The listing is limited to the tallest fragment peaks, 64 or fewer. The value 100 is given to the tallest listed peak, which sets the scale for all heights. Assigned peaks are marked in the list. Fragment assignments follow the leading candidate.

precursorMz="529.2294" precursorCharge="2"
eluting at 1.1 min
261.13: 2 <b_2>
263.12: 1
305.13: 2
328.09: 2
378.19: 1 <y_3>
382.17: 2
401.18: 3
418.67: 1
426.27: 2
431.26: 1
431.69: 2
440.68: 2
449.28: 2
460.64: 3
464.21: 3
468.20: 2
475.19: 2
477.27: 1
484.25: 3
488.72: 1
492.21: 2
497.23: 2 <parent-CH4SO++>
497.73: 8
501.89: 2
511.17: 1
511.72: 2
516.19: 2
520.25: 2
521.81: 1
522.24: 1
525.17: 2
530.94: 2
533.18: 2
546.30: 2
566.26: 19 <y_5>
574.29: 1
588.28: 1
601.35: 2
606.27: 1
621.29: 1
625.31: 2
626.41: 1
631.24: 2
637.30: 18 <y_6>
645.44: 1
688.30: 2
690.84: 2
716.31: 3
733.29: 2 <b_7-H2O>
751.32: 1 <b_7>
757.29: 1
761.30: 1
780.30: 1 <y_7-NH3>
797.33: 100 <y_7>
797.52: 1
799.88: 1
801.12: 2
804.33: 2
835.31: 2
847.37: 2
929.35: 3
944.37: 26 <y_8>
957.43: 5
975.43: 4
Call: LM(ox)C(cam)ASTAC(cam)K [99%]
Molecular formula: C40H72N12O15S3; Calculated mass: 1056.4402 Da; Mass error: +3.8 ppm; Explained intensity: 62%; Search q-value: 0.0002

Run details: Species: Phytophthora nicotianae. Recorded for this sample: material: zoospore flagella membrane fraction; time: zoospore stage; medium: V8 liquid medium, then 2% water agar for 7 days, zoospores released in water; extract: membrane-enriched (Mem-PER), SDS-PAGE gel band in-gel tryptic digest. The protease used was trypsin. MS/MS acquired on timsTOF Pro.